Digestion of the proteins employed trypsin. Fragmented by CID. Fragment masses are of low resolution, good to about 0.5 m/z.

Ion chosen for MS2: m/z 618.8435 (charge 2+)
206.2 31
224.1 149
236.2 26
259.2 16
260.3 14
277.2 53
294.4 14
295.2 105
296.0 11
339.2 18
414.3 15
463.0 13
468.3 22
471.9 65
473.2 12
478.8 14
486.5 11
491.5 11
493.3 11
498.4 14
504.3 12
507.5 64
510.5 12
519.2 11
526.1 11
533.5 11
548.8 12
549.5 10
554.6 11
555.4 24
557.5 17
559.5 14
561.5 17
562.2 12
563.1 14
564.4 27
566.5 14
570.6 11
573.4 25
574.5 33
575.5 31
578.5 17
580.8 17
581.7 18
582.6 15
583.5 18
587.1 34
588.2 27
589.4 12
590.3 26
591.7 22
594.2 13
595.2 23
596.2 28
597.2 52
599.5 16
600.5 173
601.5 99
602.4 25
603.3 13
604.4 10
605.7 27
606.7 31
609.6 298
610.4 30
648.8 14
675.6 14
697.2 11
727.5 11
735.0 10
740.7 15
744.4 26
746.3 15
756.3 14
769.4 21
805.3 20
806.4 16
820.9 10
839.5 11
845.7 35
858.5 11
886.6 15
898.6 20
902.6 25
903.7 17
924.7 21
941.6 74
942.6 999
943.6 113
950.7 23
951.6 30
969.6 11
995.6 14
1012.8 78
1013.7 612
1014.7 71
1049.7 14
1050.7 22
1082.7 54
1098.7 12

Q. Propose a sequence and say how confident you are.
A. {"SK(+8.01)APTFEEALK(+8.01)": "99%"}

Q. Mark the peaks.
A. 206.2 b2-H2O | 224.1 b2 | 277.2 b3-H2O | 295.2 b3 | 468.3 y4 | 471.9 y8²⁺ | 507.5 y9²⁺ | 609.6 parent-H2O²⁺ | 744.4 y6 | 769.4 b7 | 845.7 y7 | 924.7 y8-H2O | 941.6 a9 | 942.6 y8 | 943.6 y8 M+1 | 951.6 b9-H2O | 1013.7 y9 | 1014.7 y9 M+1 | 1082.7 b10

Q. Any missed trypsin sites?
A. Zero missed sites.

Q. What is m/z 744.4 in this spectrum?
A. mz=744.4; ion=y6; description=the last 6 residues (FEEALK), charge 1+

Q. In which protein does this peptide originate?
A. Amidophosphoribosyltransferase (purF, P65831), residues 148 to 158.

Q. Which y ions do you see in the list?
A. y4, y6, y7, y8 and y9.